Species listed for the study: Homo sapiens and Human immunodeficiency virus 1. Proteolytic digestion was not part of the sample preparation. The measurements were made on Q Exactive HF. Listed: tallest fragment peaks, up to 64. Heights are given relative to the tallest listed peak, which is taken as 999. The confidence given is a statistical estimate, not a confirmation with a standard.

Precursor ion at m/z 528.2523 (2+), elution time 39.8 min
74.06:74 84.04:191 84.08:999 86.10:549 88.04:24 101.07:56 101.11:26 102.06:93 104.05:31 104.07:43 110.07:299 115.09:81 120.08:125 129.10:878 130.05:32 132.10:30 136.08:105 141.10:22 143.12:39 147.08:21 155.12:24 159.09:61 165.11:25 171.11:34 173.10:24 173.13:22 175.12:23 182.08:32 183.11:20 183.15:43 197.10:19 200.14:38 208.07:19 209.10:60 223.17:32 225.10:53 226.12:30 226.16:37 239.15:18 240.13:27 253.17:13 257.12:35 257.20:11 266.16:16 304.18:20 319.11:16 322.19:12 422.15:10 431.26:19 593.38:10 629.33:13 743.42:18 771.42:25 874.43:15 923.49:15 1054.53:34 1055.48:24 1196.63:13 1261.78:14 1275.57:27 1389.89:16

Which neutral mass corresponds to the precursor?
Mass (neutral) 1054.490 Da, computed as (m/z − 1.00728) × 2.

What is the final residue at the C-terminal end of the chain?
Y (tyrosine).

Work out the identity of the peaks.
[(84.08, "immonium K-NH3"), (86.10, "immonium L/I"), (110.07, "immonium H"), (120.08, "immonium F"), (136.08, "immonium Y"), (200.14, "b2"), (182.08, "y1"), (101.11, "a1"), (771.42, "b7"), (183.11, "b2-NH3"), (743.42, "a7"), (874.43, "b8"), (422.15, "y3")]

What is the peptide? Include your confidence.
KAFLSSHCY
Conf.: fairly confident, 95%

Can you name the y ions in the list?
y1 and y3.